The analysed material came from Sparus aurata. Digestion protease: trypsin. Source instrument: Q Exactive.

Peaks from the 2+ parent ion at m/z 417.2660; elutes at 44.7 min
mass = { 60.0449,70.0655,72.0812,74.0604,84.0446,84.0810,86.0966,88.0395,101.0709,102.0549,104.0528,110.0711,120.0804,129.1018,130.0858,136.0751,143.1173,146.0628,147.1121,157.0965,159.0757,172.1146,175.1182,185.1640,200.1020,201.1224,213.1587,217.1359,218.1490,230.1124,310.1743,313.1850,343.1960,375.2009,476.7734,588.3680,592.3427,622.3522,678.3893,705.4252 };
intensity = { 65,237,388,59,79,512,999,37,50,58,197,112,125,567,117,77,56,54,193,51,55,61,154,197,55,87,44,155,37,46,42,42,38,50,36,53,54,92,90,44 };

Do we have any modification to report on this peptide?
No modifications to list.

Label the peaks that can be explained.
  84.0810 immonium K-NH3
  86.0966 immonium L/I
  120.0804 immonium F
  129.1018 y1-H2O
  130.0858 y1-NH3
  147.1121 y1
  201.1224 y2-NH3
  218.1490 y2
  375.2009 internal-LFN
  592.3427 y5
  705.4252 y6

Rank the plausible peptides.
KLFNLAK (confidence 95%)

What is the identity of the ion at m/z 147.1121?
The annotation at m/z 147.1121 is y1, which stands for the last residue (K), charge 1+.